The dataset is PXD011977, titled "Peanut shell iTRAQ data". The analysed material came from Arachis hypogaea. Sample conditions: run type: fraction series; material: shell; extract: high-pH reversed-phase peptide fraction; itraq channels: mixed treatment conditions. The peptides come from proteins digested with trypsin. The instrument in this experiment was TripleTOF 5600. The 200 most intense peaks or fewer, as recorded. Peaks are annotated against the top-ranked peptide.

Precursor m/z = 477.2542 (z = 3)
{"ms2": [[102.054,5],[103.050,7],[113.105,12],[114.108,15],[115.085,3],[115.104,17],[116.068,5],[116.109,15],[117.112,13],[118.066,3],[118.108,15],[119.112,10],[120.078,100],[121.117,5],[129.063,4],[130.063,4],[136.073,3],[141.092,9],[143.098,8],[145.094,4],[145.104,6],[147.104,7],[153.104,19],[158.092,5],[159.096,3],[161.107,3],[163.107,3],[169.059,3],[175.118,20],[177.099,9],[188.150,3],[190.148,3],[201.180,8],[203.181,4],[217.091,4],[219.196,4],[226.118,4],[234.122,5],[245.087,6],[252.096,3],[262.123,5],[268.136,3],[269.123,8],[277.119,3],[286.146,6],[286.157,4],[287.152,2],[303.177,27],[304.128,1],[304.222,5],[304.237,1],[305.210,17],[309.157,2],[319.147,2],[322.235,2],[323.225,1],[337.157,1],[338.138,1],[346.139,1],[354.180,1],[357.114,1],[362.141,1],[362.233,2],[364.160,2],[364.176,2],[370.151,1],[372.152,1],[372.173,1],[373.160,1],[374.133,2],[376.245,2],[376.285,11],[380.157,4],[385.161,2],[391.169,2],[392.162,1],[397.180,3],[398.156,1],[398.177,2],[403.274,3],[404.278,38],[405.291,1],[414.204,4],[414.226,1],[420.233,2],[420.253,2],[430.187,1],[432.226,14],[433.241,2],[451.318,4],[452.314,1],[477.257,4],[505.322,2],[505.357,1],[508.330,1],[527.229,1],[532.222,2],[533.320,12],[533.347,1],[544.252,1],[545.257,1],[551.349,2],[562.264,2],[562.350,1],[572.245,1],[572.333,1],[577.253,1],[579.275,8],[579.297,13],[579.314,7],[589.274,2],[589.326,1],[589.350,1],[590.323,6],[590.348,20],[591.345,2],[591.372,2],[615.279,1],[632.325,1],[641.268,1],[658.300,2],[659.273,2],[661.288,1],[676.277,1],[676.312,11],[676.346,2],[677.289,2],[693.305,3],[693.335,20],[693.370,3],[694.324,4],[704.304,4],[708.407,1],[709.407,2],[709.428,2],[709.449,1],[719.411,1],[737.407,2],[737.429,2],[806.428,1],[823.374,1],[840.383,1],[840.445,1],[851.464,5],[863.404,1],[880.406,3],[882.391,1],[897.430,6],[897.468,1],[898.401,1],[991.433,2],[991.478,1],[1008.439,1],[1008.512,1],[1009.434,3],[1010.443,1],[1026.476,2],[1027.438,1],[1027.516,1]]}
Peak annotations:
| m/z | ion |
|---|---|
| 175.118 | y1 +R |
| 303.177 | y2 +Q |
| 432.226 | y3 +E |
| 579.297 | y4 +F |
| 693.335 | y5 +N |
| 897.430 | y7 +GF |
| 1026.476 | y8 +E |
| 404.278 | b1 +[iTRAQ8plex]-V |
| 533.320 | b2 +E |
| 590.348 | b3 +G |
| 737.407 | b4 +F |
| 851.464 | b5 +N |
| 158.092 | y1-NH3 |
| 286.146 | y2-NH3 |
| 414.204 | y3-H2O |
| 562.264 | y4-NH3 |
| 676.312 | y5-NH3 |
| 823.374 | y6-NH3 |
| 880.406 | y7-NH3 |
| 1008.439 | y8-H2O |
| 1009.434 | y8-NH3 |
| 572.333 | b3-H2O |
| 719.411 | b4-H2O |
| 376.285 | a1 |
| 505.322 | a2 |
| 562.350 | a3 |
| 477.257 | parent³⁺ |
| 277.119 | int(FE) |
| 113.105 | tag reporter |
| 114.108 | tag reporter |
| 115.104 | tag reporter |
| 116.109 | tag reporter |
| 117.112 | tag reporter |
| 118.108 | tag reporter |
| 119.112 | tag reporter |
| 121.117 | tag reporter |
| 1010.443 | y8-NH3+i |
Assignment: [iTRAQ8plex]-VEGFNFEQR - 99%
PTMs: an iTRAQ 8-plex tag on the N-terminus; Chemical formula: C57[13C]7H96N17[15N]O19; Monoisotopic mass: 1428.7304 Da; Backbone bonds with an ion: 8 of 8; Order not fixed by the main ion series: none